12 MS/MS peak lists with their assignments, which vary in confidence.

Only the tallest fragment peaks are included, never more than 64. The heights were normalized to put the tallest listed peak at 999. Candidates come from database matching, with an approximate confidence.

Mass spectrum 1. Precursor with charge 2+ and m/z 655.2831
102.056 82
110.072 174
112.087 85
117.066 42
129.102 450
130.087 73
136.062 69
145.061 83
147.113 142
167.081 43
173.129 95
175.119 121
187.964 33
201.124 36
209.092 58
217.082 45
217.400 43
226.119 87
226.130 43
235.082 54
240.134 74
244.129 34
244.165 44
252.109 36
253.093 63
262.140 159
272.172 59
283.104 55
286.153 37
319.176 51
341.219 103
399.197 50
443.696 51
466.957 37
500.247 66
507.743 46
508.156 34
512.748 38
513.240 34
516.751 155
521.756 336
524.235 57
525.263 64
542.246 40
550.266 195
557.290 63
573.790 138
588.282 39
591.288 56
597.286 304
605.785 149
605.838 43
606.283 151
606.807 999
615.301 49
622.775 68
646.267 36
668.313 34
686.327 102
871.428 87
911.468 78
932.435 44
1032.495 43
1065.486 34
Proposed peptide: SGSS(+79.97)PKWTHDK (80%) or SGS(+79.97)SPKWTHDK (15%)
The site of the modification is ambiguous.
Marked peaks, taking the likeliest candidate: 129.102 [y_1-H2O], 110.072 [immonium H], 262.140 [y_2], 606.283 [precursor-H3PO4^2+], 147.113 [y_1], 686.327 [y_5], 145.061 [b_2], 911.468 [y_7], 130.087 [y_1-NH3], 500.247 [y_4], 399.197 [y_3], 117.066 [a_2], 646.267 [precursor-H2O^2+], 668.313 [y_5-H2O], 1065.486 [b_10-H3PO4], 244.129 [y_2-H2O]

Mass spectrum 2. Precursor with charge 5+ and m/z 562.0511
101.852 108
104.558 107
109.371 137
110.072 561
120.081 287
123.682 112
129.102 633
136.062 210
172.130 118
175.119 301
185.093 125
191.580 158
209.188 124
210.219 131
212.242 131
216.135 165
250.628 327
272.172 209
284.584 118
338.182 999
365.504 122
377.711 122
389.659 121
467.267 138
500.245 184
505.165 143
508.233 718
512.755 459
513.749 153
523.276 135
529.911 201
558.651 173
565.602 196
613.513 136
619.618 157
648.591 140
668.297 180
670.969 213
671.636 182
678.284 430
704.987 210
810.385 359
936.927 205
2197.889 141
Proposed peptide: unknown

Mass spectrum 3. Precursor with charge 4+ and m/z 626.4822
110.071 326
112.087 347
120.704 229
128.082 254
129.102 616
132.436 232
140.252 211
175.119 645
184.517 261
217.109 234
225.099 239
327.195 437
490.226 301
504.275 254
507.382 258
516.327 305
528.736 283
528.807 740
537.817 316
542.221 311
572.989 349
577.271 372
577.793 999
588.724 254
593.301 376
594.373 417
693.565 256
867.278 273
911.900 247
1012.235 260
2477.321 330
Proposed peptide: unidentified

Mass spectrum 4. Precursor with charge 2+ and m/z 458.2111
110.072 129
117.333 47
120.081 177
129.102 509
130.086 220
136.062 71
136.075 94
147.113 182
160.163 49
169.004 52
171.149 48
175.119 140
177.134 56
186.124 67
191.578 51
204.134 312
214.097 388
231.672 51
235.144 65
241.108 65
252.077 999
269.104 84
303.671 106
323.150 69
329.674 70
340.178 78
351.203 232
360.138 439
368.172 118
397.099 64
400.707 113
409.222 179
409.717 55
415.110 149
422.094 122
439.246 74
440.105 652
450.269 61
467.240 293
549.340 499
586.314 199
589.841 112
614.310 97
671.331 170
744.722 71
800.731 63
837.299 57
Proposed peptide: no reliable match

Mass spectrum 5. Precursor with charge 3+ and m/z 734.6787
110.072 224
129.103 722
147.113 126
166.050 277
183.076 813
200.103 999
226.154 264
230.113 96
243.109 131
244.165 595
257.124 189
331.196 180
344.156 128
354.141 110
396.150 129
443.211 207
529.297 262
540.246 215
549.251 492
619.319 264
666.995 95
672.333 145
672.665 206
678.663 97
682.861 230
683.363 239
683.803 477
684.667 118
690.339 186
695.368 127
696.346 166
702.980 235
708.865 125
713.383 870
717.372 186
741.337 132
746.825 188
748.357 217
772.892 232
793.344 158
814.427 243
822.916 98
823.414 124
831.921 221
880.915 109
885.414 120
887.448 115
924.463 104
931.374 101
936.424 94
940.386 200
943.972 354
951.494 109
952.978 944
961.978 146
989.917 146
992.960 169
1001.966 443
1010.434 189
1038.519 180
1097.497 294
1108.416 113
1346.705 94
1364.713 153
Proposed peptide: AQGGQTQS(+79.97)PTKSHTPSPTSPK (98%)
PTMs: phosphorylation on S8
Monoisotopic mass: 2201.0114 Da
Precursor mass error: +1.3 ppm
Marked peaks: 200.103 [b_2], 952.978 [y_19-H3PO4^2+], 713.383 [y_7], 183.076 [b_2-NH3], 129.103 [y_1-H2O], 244.165 [y_2], 1001.966 [y_19^2+], 226.154 [y_2-H2O], 529.297 [y_5], 814.427 [y_8], 683.363 [y_13^2+ isotope], 682.861 [y_13^2+], 110.072 [immonium H], 831.921 [y_16-H3PO4^2+], 257.124 [b_3], 717.372 [y_14-H3PO4^2+], 331.196 [y_3], 1038.519 [y_10], 992.960 [y_19-H2O^2+], 1364.713 [y_13], 243.109 [QGG internal], 344.156 [GGQT internal], 695.368 [y_7-H2O], 147.113 [y_1], 880.915 [y_16^2+], 951.494 [y_9], 924.463 [y_18-H3PO4^2+], 230.113 [QT internal], 936.424 [b_18^2+], 1346.705 [y_13-H2O]

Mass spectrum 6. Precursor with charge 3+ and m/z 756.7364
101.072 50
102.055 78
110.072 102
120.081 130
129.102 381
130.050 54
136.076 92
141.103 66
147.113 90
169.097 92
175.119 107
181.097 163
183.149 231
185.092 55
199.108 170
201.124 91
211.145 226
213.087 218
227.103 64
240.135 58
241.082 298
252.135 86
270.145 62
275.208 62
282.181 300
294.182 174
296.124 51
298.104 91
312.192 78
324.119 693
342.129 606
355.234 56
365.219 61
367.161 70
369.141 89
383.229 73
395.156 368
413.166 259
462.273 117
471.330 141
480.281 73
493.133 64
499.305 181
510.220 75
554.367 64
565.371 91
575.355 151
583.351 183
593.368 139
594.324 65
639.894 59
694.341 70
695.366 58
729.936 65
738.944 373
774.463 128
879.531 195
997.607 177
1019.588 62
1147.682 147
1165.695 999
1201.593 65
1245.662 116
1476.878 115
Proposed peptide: (+42.01)-S(+79.97)ETAPLAPTIPAPAEKTPVKK (65%) or (+42.01)-SET(+79.97)APLAPTIPAPAEKTPVKK (35%)
The site of the modification is ambiguous.
Marked peaks, taking the likeliest candidate: 1165.695 [y_11], 342.129 [b_3-H3PO4], 129.102 [y_1-H2O], 738.944 [y_14^2+], 282.181 [APL internal], 241.082 [b_2-H3PO4], 413.166 [b_4-H3PO4], 183.149 [PL-CO internal], 211.145 [PL internal], 879.531 [y_17^2+], 583.351 [y_11^2+], 499.305 [y_9^2+], 997.607 [y_9], 294.182 [PTI-H2O internal], 199.108 [PT internal], 181.097 [PT-H2O internal], 1147.682 [y_11-H2O], 471.330 [y_4], 593.368 [PLAPTI internal], 774.463 [y_15^2+], 1476.878 [y_14], 169.097 [AP internal], 147.113 [y_1], 252.135 [TAP-H2O internal], 312.192 [PTI internal], 102.055 [immonium E], 510.220 [b_5-H3PO4], 480.281 [PLAPT internal], 383.229 [TAPL internal], 694.341 [b_7-H3PO4], 141.103 [AP-CO internal], 729.936 [y_14-H2O^2+], 594.324 [PAPAEK internal], 554.367 [y_5-H2O], 493.133 [b_4-H2O], 275.208 [y_2], 270.145 [TAP internal], 639.894 [y_12^2+], 240.135 [APA internal]

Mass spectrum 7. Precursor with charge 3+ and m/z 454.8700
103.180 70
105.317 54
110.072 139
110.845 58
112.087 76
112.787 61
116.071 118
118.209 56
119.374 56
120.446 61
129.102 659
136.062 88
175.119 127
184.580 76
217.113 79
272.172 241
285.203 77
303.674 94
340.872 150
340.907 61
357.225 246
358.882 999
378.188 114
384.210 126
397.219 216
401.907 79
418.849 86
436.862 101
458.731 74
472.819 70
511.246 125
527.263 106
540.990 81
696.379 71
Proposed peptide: none found

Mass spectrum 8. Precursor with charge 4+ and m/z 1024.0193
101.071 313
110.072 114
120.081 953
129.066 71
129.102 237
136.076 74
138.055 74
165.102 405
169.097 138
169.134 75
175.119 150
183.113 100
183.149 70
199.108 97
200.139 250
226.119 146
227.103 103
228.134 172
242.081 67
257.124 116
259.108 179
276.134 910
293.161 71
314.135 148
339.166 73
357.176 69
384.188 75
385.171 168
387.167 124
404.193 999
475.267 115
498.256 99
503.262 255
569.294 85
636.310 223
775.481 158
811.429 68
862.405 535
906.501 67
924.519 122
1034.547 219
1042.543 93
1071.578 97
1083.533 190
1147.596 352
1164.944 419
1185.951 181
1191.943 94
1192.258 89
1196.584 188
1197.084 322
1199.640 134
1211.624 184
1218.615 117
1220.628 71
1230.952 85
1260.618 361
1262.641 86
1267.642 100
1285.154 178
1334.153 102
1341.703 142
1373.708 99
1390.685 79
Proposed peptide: not identified

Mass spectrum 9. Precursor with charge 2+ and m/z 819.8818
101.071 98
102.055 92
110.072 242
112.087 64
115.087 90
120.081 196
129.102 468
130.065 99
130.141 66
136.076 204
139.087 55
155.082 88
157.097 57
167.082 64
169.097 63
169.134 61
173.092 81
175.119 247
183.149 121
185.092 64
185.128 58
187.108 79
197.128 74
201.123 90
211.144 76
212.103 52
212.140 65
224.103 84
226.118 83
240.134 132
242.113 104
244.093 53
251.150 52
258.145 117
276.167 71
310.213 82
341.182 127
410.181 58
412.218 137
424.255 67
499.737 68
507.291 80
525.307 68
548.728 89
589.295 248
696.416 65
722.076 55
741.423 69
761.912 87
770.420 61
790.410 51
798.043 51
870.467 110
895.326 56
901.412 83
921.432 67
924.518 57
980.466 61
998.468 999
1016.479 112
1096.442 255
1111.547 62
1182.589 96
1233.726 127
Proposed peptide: ATSVALPGWS(+79.97)PSETR (99%)
PTMs: phosphorylation on S10
Monoisotopic mass: 1637.7451 Da
Precursor mass error: +2.4 ppm
Marked peaks: 998.468 [y_9-H3PO4], 1096.442 [y_9], 589.295 [y_5], 175.119 [y_1], 412.218 [b_5-H2O], 240.134 [SVA-H2O internal], 341.182 [b_4-H2O], 258.145 [SVA internal], 242.113 [b_3-H2O], 1182.589 [y_11-H3PO4], 102.055 [immonium E], 548.728 [y_9^2+], 155.082 [b_2-H2O], 901.412 [y_8-H3PO4], 173.092 [b_2], 276.167 [y_2], 499.737 [y_9-H3PO4^2+], 525.307 [b_6-H2O], 112.087 [immonium R-NH3], 1111.547 [y_10-H3PO4]

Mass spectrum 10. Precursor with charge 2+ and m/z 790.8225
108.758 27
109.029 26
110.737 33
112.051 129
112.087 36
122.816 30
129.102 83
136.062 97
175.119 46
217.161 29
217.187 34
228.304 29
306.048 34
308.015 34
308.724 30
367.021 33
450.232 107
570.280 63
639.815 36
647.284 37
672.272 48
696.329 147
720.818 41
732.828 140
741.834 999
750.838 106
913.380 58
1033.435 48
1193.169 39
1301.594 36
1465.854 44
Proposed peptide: unknown

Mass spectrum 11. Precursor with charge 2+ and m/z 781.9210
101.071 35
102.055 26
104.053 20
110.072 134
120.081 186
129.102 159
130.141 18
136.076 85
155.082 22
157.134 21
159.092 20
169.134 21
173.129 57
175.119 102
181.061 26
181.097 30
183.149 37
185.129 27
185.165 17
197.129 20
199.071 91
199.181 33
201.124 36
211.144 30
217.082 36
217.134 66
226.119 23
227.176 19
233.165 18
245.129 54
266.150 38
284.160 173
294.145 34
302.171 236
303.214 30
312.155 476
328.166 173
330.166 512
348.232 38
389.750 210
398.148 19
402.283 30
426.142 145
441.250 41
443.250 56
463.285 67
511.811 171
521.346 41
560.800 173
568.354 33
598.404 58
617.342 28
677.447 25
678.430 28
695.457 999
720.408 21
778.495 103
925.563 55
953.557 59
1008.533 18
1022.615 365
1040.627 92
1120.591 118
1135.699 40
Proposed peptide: (+42.01)-SSILPFT(+79.97)PPVVKR (99%)
PTMs: acetylation on the N-terminus and phosphorylation on T7
Monoisotopic mass: 1561.8269 Da
Precursor mass error: +0.3 ppm
Marked peaks: 695.457 [y_6], 330.166 [b_3], 312.155 [b_3-H2O], 1022.615 [y_9-H3PO4], 302.171 [a_3], 389.750 [y_7-H3PO4^2+], 120.081 [immonium F], 560.800 [y_9^2+], 511.811 [y_9-H3PO4^2+], 426.142 [PFT(+79.97) internal], 1120.591 [y_9], 778.495 [y_7-H3PO4], 175.119 [y_1], 199.071 [b_2-H2O], 463.285 [y_8-H3PO4^2+], 217.134 [PF-CO internal], 598.404 [y_5], 173.129 [SI-CO internal], 443.250 [b_4], 925.563 [y_8-H3PO4], 245.129 [PF internal], 521.346 [PPVVK internal], 1135.699 [y_10-H3PO4], 348.232 [y_6^2+], 183.149 [LP-CO internal], 201.124 [SI internal], 217.082 [b_2], 568.354 [y_10-H3PO4^2+], 199.181 [IL-CO internal], 211.144 [LP internal], 402.283 [y_3], 303.214 [y_2], 678.430 [y_6-NH3], 617.342 [y_10^2+], 102.055 [a_1], 169.134 [PV-CO internal], 197.129 [PV internal], 227.176 [IL internal]

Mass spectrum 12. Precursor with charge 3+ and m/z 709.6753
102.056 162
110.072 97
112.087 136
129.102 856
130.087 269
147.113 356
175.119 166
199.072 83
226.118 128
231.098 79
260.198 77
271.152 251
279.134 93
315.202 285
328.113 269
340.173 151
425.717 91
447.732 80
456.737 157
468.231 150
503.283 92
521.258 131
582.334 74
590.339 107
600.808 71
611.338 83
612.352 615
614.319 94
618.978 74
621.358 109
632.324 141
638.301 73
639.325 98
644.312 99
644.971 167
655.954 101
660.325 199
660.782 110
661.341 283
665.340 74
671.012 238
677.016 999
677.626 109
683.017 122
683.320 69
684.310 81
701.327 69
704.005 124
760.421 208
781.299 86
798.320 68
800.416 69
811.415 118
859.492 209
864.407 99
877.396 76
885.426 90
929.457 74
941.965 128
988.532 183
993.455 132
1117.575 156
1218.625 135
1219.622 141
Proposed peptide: RNS(+79.97)QTNKTEEVKEENLK (98%)
PTMs: phosphorylation on S3
Monoisotopic mass: 2126.0005 Da
Precursor mass error: +1.7 ppm
Marked peaks: 677.016 [precursor-H3PO4^3+], 129.102 [y_1-H2O], 147.113 [y_1], 130.087 [y_1-NH3], 271.152 [b_2], 859.492 [y_7], 760.421 [y_6], 988.532 [y_8], 102.056 [immonium E], 456.737 [b_8-H3PO4^2+], 1117.575 [y_9], 340.173 [b_3-H3PO4], 468.231 [b_4-H3PO4], 632.324 [y_5], 1219.622 [y_10 isotope], 112.087 [immonium R-NH3], 1218.625 [y_10], 521.258 [b_9-H3PO4^2+], 941.965 [b_16-H3PO4^2+], 704.005 [precursor-NH3^3+], 811.415 [b_7-H3PO4], 614.319 [y_5-H2O], 503.283 [y_4], 885.426 [b_15-H3PO4^2+], 781.299 [b_6], 231.098 [TE internal], 260.198 [y_2], 877.396 [b_14^2+], 600.808 [y_10-H2O^2+], 683.320 [b_6-H3PO4]

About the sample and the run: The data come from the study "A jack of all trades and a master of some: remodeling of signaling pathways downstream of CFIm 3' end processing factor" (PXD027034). Species sampled: Homo sapiens. The experiment used Q Exactive HF as its mass spectrometer.